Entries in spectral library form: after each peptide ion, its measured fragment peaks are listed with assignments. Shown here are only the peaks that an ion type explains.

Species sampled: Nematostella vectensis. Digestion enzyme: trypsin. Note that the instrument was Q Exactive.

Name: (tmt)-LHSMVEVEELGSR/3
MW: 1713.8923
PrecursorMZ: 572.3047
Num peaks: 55
102.05 9 imm. E
104.05 21 imm. M
110.07 9 imm. H
112.09 3 imm. R-NH3
158.09 6 y1-NH3
175.12 15 y1
191.08 3 int. SM-CO
201.12 11 int. VE-CO
203.12 4 int. MV-CO
211.11 2 int. VE-H2O
219.08 3 int. SM
229.12 12 int. VE
230.17 8 cleaved tag
231.10 1 int. EE-CO
231.12 1 int. MV
241.08 3 int. EE-H2O
245.12 3 y2-NH3
259.09 5 int. EE
262.15 2 y2
301.16 1 y3-H2O
302.14 6 y3-NH3
315.26 4 a1
319.17 14 y3
340.15 2 int. EVE-H2O
343.25 14 b1
358.16 4 int. EVE
415.23 4 y4-NH3
432.25 20 y4
452.32 16 a2
480.31 48 b2
487.20 1 int. EVEE
539.35 17 a3
543.29 4 y5-H2O
544.27 1 y5-NH3
549.33 45 b3-H2O
561.30 19 y5
567.34 100 b3
670.39 22 a4
672.33 6 y6-H2O
680.37 22 b4-H2O
690.34 30 y6
698.38 42 b4
769.46 12 a5
771.40 1 y7-H2O
779.44 2 b5-H2O
789.41 23 y7
797.45 18 b5
898.50 3 a6
900.44 9 y8-H2O
908.48 2 b6-H2O
918.45 23 y8
926.49 25 b6
1017.52 11 y9
1025.56 3 b7
1148.56 2 y10
Match confidence: 99%